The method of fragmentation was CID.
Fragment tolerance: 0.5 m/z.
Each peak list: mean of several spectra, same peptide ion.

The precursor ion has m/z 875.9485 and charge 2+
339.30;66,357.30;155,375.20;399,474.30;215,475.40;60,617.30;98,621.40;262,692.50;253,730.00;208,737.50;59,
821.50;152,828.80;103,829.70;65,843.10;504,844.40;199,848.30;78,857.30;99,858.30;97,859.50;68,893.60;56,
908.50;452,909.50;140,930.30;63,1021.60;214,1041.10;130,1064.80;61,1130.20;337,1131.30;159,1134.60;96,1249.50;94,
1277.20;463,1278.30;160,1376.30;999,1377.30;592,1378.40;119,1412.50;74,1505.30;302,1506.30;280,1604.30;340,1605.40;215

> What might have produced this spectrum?
Q(pyro)AGVYDLLSEAFVEVK
Probability correct: 0.99

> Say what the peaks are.
339.30 b4, 375.20 y3, 474.30 y4, 475.40 y4 iso1, 617.30 b6, 621.40 y5, 692.50 y6, 730.00 b7, 821.50 y7, 843.10 b8, 908.50 y8, 909.50 y8 iso1, 930.30 b9, 1021.60 y9, 1130.20 b11, 1131.30 b11 iso1, 1134.60 y10, 1249.50 y11, 1277.20 b12, 1278.30 b12 iso1, 1376.30 b13, 1377.30 b13 iso1, 1412.50 y12, 1505.30 b14, 1506.30 b14 iso1

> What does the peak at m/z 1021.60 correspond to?
It is y9 at m/z 1021.60: the last 9 residues (LSEAFVEVK), charge 1+.

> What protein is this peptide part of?
Putative acyl-CoA dehydrogenase AidB (aidB, P33224), residues 442 to 457.

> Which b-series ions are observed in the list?
b4, b6, b7, b8, b9, b11, b12, b13 and b14.

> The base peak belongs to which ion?
mz=1376.30; ion=b13; description=the first 13 residues (QAGVYDLLSEAFV), charge 1+